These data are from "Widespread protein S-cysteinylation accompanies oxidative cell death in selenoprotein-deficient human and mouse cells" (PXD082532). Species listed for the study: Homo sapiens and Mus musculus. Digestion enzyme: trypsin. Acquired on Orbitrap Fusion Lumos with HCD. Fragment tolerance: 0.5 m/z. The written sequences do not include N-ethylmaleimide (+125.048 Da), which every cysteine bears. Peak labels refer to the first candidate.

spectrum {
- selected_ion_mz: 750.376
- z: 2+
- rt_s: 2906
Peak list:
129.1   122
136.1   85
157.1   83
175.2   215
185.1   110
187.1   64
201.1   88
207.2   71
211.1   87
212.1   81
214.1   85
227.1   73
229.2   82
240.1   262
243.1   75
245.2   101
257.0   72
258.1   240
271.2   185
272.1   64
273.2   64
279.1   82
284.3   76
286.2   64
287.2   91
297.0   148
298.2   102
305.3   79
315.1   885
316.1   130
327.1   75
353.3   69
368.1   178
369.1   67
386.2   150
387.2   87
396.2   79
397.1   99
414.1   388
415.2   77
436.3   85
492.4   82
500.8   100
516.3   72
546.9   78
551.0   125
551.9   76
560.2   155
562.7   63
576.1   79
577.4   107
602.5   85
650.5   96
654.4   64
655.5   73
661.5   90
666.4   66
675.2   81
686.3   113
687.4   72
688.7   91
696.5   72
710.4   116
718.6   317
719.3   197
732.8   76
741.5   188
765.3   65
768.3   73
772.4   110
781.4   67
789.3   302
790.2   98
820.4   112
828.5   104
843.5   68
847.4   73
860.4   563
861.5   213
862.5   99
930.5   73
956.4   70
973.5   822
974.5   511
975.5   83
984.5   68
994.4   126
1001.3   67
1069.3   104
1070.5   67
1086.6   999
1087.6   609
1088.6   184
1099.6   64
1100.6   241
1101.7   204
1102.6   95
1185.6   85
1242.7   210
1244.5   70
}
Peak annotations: y1 175.2, y5 560.2, y6 675.2, y7 789.3, y8 860.4, y9 973.5, y10 1086.6, y11 1185.6, y12 1242.7, b1 157.1, b2 258.1, b3 315.1, b4 414.1, y2-H2O 286.2, y8-NH3 843.5, y9-NH3 956.4, b2-H2O 240.1, b3-H2O 297.0, b4-H2O 396.2, b4-NH3 397.1, b10-NH3 994.4, a1 129.1, a4 386.2, a3 or y2-NH3 287.2, p-H2O 2+ 741.5, b4 iso1 415.2, y7 iso1 790.2, y8 iso1 861.5, y9 iso1 974.5, y10 iso1 1087.6
Matches:
- [Acetyl]-NTGVILANDANAER - 0.85
PTMs: acetylation on the N-terminus
Formula: C61H102N20O24
Calculated mass: 1498.7376 Da
Matched intensity: 54%
Protein: 28S rRNA (cytosine(4447)-C(5))-methyltransferase (NOP2, P46087)
Protein's organism: Homo sapiens
Precursor neutral mass: 1498.737 Da